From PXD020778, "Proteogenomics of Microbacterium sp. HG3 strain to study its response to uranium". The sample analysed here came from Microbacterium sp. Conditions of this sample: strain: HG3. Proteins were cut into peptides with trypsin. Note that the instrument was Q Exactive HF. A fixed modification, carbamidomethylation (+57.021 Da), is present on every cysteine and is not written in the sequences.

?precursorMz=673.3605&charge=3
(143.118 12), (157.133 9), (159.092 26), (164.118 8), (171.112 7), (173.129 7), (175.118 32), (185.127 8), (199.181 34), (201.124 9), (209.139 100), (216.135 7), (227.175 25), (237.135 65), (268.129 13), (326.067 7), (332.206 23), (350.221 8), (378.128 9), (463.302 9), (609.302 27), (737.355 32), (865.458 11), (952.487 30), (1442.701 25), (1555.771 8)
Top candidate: HVLIIFDDLSKQAEAYR, 0.99
PTMs: none | Chemical formula: C92H144N24O27 | Monoisotopic mass: 2017.0633 Da | Error: -1.8 ppm | Backbone bonds with an ion: 9 of 16 | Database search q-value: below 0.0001
Explained peaks: {"y1": 175.118, "y5": 609.302, "y6": 737.355, "y7": 865.458, "y8": 952.487, "y12": 1442.701, "y13": 1555.771, "b2": 237.135, "b3": 350.221, "b4": 463.302, "b3-H2O": 332.206, "a2": 209.139, "internal LS-CO": 173.129, "internal LI-CO": 199.181, "internal LS": 201.124, "internal SK": 216.135, "internal LI": 227.175, "internal FDD": 378.128}